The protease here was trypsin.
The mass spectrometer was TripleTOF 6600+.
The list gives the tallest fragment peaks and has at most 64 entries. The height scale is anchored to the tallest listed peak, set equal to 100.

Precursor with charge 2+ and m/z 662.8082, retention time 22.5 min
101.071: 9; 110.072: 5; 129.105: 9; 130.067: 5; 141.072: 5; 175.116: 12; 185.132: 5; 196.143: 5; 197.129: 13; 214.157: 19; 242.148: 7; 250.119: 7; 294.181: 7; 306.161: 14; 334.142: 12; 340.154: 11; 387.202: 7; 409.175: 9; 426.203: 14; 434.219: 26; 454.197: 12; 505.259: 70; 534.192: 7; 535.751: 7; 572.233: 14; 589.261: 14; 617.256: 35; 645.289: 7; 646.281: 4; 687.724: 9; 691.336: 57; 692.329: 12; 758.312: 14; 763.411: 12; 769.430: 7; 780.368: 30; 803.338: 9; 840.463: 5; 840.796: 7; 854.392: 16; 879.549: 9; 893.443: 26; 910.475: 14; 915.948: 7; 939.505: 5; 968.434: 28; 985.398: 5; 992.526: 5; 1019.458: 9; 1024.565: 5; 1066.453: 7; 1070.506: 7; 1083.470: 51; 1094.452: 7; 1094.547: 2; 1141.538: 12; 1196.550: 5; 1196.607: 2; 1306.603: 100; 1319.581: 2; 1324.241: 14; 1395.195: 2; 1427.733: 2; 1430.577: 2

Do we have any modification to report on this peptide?
The answer is no.

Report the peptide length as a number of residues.
Length: 10 residues.

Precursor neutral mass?
M = (m/z − 1.00728) × 2 = 1323.602 Da.

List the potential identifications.
QLDNYWAQMR - confident

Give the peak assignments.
{"101.071": "a1", "175.116": "y1", "214.157": "a2", "242.148": "b2", "306.161": "y2", "340.154": "b3-NH3", "434.219": "y3", "454.197": "b4-NH3", "505.259": "y4", "617.256": "b5-NH3", "691.336": "y5", "803.338": "b6-NH3", "854.392": "y6", "968.434": "y7", "1019.458": "b8", "1066.453": "y8-NH3", "1083.470": "y8", "1196.550": "y9"}